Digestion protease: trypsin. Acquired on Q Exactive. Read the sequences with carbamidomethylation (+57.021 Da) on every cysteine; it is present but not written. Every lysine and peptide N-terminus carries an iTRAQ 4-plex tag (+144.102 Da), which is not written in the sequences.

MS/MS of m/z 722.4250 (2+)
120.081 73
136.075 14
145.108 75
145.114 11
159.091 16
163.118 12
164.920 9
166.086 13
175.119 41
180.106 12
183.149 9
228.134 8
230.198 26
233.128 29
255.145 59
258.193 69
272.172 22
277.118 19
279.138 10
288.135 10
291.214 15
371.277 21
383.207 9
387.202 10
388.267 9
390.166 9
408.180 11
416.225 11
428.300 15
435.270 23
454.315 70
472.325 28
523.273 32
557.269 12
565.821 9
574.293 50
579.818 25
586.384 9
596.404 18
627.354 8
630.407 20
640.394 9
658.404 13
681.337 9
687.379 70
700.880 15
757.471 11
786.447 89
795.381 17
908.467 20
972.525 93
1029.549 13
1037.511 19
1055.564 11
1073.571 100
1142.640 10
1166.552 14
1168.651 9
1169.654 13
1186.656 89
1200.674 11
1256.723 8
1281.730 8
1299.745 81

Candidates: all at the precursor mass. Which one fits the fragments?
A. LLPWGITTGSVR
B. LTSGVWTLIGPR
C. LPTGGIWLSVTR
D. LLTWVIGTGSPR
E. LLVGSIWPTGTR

Answer: D
Matched b and y ions per candidate: 5 for A, 4 for B, 3 for C, 14 for D and 5 for E.

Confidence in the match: 99%
Fragment annotation:
| m/z | ion |
|---|---|
| 145.108 | cleaved tag |
| 159.091 | W immonium |
| 175.119 | y1 |
| 230.198 | a1 |
| 255.145 | y2-NH3 |
| 258.193 | b1 |
| 272.172 | y2 |
| 279.138 | y6-NH3++ |
| 288.135 | TW internal |
| 371.277 | b2 |
| 387.202 | TWV internal |
| 416.225 | y4 |
| 454.315 | b3-H2O |
| 472.325 | b3 |
| 557.269 | y6-NH3 |
| 574.293 | y6 |
| 630.407 | a4 |
| 640.394 | b4-H2O |
| 658.404 | b4 |
| 687.379 | y7 |
| 757.471 | b5 |
| 786.447 | y8 |
| 972.525 | y9 |
| 1055.564 | y10-H2O |
| 1073.571 | y10 |
| 1168.651 | y11-H2O |
| 1186.656 | y11 |